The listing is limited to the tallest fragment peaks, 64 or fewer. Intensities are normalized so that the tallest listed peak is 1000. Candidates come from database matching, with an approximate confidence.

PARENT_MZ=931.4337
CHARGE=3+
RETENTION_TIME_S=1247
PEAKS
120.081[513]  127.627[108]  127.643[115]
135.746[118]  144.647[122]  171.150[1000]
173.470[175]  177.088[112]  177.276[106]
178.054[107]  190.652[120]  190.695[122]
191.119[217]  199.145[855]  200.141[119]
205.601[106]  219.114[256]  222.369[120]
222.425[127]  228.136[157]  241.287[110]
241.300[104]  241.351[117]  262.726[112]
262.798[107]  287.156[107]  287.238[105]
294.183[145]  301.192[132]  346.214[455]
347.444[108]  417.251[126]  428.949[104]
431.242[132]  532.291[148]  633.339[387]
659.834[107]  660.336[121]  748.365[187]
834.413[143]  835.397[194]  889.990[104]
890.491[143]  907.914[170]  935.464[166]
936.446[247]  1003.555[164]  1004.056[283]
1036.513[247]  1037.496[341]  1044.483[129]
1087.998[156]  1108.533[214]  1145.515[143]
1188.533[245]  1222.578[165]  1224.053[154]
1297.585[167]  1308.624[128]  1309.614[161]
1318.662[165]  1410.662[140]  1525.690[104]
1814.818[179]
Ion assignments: y2 294.18, y3 431.24, y4 532.29, y5 633.34, y6 748.37, y7 835.40, y8 936.45, y9 1037.50, y10 1108.53, y11 1222.58, y12 1309.61, y13 1410.66, y14 1525.69, y17 1814.82, y17^2+ 907.91, y20^2+ 1044.48, y21^2+ 1088.00, y23^2+ 1188.53, y24^2+ 1224.05, y25^2+ 1297.59, b2 199.15, b3 346.21, b4 417.25, a2 171.15, int FA-CO 191.12, int FA 219.11, imm(F) 120.08
Possible sequences: {"VVFASNSSSVTSTDTSNATTSN[Deamidated]TTHFK": "98%"}
Monoisotopic mass: 2791.2784 Da | Intensity explained: 60% | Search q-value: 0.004 | From protein: S-layer protein (KsCSTR_09970, A0A6G7GLF5) | Location: 932-958 | Species: Kuenenia stuttgartiensis | Order not shown by the fragments: S5-N6, S8-V10, T11-T13, F26-K27

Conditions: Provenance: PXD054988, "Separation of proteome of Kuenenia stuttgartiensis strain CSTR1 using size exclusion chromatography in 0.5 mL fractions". Species sampled: Candidatus Kuenenia stuttgartensis. Sample conditions: run type: fraction series; strain: CSTR1; material: cell extract; extract: size exclusion fraction F3 (0.5 mL); fraction: F3. The digest was prepared with trypsin. Run on Orbitrap Fusion, fragmented with HCD.